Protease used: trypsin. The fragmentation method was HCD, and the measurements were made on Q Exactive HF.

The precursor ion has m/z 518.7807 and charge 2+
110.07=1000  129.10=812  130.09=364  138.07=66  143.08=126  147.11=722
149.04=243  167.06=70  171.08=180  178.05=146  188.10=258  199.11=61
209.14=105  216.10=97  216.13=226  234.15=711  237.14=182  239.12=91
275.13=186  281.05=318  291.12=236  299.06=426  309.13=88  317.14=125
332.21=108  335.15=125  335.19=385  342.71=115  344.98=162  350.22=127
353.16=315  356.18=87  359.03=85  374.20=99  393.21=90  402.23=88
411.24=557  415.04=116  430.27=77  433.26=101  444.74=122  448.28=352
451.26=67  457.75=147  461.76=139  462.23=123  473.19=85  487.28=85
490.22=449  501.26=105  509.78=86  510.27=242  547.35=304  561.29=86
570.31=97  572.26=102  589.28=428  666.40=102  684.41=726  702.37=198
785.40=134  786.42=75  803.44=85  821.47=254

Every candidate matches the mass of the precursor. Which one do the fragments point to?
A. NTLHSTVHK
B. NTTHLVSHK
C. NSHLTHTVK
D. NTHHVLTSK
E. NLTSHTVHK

Which one? D, NTHHVLTSK. For the b and y ions, the match counts are 5 for A, 5 for B, 2 for C, 15 for D and 2 for E.

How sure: near certain
Labelled peaks: 110.07 [H immonium] | 129.10 [y1-H2O] | 684.41 [y6] | 147.11 [y1] | 234.15 [y2] | 411.24 [y7++] | 490.22 [b4] | 589.28 [b5] | 335.19 [y3] | 130.09 [y1-NH3] | 448.28 [y4] | 353.16 [b3] | 547.35 [y5] | 188.10 [a2] | 821.47 [y7] | 510.27 [parent-NH3++] | 216.13 [y2-H2O] | 702.37 [b6] | 275.13 [int(HH)] | 237.14 [int(HV)] | 461.76 [y8++] | 785.40 [b7-H2O] | 350.22 [int(HVL)] | 335.15 [b3-H2O] | 342.71 [y6++] | 209.14 [int(HV-CO)] | 572.26 [b5-NH3] | 666.40 [y6-H2O] | 374.20 [int(HHV)] | 216.10 [b2] | 393.21 [b7-H2O++] | 402.23 [y7-H2O++] | 561.29 [a5] | 509.78 [parent-H2O++] | 473.19 [b4-NH3] | 487.28 [int(HHVL)] | 430.27 [y4-H2O] | 451.26 [int(HVLT)]